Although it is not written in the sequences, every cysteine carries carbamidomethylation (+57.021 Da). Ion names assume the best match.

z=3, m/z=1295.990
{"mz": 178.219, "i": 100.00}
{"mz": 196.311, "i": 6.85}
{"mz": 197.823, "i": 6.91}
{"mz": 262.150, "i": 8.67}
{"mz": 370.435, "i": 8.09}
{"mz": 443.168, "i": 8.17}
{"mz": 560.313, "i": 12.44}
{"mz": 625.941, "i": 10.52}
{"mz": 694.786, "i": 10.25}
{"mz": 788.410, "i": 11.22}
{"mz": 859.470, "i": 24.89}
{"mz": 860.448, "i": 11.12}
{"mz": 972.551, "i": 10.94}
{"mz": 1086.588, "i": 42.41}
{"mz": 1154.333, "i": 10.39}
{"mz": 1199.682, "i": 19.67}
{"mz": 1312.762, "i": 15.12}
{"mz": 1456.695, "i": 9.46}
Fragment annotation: {"y(2)": 262.150, "y(5)": 560.313, "y(7)": 788.410, "y(8)": 859.470, "y(9)": 972.551, "y(10)": 1086.588, "y(11)": 1199.682, "y(12)": 1312.762}
Assignment: FFTGSLAEVEK(gg)SNSQVVEEQSYLLNIAEVQAVSR (60%); else anything else (40%)
Observed mass: 3884.948 Da

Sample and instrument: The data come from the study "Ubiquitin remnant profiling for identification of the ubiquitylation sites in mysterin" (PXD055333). The sample was taken from Homo sapiens. Experimental condition: strain: HEK293T; material: cells; genotype: mysterin RING finger mutant (H4014N) overexpression; extract: K-ε-GG ubiquitin remnant peptide enrichment. Peptides were produced with trypsin as the protease. Mass spectrometer: Orbitrap Fusion Lumos. Fragmentation method: HCD.